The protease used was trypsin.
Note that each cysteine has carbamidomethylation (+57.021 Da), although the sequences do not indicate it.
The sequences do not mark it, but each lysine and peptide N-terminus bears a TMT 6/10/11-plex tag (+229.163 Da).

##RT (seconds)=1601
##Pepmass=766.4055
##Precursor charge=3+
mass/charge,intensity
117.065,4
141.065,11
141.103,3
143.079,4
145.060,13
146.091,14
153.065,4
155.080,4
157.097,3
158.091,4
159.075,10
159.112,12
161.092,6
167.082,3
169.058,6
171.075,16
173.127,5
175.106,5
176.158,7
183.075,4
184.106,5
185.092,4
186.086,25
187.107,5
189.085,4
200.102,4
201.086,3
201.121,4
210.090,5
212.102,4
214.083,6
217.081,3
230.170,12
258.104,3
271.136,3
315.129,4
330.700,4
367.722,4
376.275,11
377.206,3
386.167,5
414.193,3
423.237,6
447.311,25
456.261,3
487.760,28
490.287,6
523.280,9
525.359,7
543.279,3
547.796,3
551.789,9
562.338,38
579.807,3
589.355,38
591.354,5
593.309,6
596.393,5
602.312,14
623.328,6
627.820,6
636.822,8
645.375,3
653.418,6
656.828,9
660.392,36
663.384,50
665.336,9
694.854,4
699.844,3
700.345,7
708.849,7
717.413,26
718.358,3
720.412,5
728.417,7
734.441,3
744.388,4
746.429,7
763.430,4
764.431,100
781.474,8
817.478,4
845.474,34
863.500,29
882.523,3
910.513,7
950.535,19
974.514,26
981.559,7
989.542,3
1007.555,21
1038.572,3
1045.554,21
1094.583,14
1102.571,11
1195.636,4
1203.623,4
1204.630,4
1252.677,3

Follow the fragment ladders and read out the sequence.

The precursor at m/z 766.4055 with charge 3+ has a neutral mass of 2296.195 Da.

With water plus a proton (19.018) as the starting point, the y ladder from the C-terminus reads:
y1 376.275: +357.257 = K(+229.16)
y2 447.311: +71.036 = A
y3 562.338: +115.027 = D
y4 663.384: +101.046 = T
y5 764.431: +101.047 = T
y6 863.500: +99.069 = V
y7 950.535: +87.035 = S
y8 1007.555: +57.020 = G
y9 1094.583: +87.028 = S
y10 1195.636: +101.053 = T
Remaining mass between the last y ion and MH+: 1101.57 = a gap that this step does not resolve

b-ion series, N-terminus onward, starting at 1.007 (a proton):
b1 377.206: +376.199 = M(+15.99) with the terminal +229.16
b2 490.287: +113.081 = L/I
b3 589.355: +99.068 = V
b4 660.392: +71.037 = A
b5 717.413: +57.021 = G
b6 845.474: +128.061 = Q
b7 974.514: +129.040 = E
b8 1045.554: +71.040 = A
b9 1102.571: +57.017 = G
b10 1203.623: +101.052 = T

The spectrum is assigned to M[+15.9949]LVAGQEAGTSGSVTTDAK, calculated mass 2296.199 Da. Caveat: nothing in these steps tells L from I.

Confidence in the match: near certain
Ions assigned:
376.28: y(1)
447.31: y(2)
562.34: y(3)
663.38: y(4)
764.43: y(5)
863.50: y(6)
950.54: y(7)
1007.56: y(8)
1094.58: y(9)
547.80: y(9) 2+
1195.64: y(10)
377.21: b(1)
490.29: b(2)
589.36: b(3)
660.39: b(4)
717.41: b(5)
845.47: b(6)
974.51: b(7)
1045.55: b(8)
1102.57: b(9)
1203.62: b(10)
645.38: y(4)-H2O
746.43: y(5)-H2O
989.54: y(8)-H2O
718.36: y(13)-NH3 2+
525.36: b(3)-CH4SO
596.39: b(4)-CH4SO
653.42: b(5)-CH4SO
781.47: b(6)-CH4SO
910.51: b(7)-CH4SO
981.56: b(8)-CH4SO
1038.57: b(9)-CH4SO
817.48: a(6)
117.07: internal-SG-CO
141.07: internal-GT-H2O
145.06: internal-SG
158.09: internal-GQ-CO
159.08: internal-GT
159.11: internal-SV-CO
161.09: internal-TS-CO
171.08: internal-TS-H2O
173.13: internal-VT-CO
183.08: internal-EA-H2O
186.09: internal-GQ
187.11: internal-SV
189.09: internal-TS
201.09: internal-EA
201.12: internal-VT
217.08: internal-TD
315.13: internal-GQE
386.17: internal-AGQE
230.17: tag ion
1204.63: b(10) isotope